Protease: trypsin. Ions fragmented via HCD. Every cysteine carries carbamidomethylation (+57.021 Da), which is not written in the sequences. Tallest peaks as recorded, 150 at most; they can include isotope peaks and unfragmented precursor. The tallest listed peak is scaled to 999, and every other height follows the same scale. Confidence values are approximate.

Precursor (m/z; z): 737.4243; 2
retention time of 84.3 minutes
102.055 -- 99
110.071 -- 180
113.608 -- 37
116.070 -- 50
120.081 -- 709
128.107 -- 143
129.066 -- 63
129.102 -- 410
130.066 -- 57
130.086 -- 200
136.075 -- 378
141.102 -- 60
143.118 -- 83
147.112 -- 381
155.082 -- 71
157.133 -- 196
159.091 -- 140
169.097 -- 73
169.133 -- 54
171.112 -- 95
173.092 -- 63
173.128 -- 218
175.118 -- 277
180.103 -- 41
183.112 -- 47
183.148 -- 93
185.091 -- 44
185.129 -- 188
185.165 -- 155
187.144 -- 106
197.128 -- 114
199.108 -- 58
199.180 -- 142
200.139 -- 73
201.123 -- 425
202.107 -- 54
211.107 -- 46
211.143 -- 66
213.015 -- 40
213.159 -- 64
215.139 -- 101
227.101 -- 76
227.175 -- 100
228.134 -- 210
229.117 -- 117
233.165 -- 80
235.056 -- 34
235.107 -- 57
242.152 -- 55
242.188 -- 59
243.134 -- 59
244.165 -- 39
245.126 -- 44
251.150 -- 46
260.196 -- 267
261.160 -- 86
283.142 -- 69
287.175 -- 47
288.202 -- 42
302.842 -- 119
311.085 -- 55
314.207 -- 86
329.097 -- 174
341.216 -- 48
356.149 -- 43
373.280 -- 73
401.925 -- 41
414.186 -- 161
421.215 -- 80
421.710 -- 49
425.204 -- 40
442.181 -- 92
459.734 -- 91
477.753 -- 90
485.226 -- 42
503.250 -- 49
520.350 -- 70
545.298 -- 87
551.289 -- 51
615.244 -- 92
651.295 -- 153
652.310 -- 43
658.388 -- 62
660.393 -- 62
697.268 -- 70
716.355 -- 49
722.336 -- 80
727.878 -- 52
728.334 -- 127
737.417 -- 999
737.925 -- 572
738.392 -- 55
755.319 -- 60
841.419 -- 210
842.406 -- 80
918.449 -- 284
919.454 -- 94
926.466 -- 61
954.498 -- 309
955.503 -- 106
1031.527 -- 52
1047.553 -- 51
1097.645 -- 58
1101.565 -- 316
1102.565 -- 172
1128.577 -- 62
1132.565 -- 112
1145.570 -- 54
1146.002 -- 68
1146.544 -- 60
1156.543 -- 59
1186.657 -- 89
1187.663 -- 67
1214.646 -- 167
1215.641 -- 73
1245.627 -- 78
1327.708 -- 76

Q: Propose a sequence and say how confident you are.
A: {"RDNNDLLLFILK": 0.99}

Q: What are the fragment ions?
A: 120.081 = imm F; 129.102 = y1-H2O; 130.086 = y1-NH3; 147.112 = y1; 242.188 = y2-H2O; 260.196 = y2; 356.149 = b6-NH3^2; 373.280 = y3; 421.215 = b7^2; 477.753 = b8^2; 520.350 = y4; 551.289 = b9^2; 615.244 = b5; 728.334 = b6; 841.419 = b7; 954.498 = b8; 955.503 = b8 iso1; 1101.565 = b9; 1102.565 = b9 iso1; 1186.657 = a10; 1187.663 = a10 iso1; 1214.646 = b10; 1215.641 = b10 iso1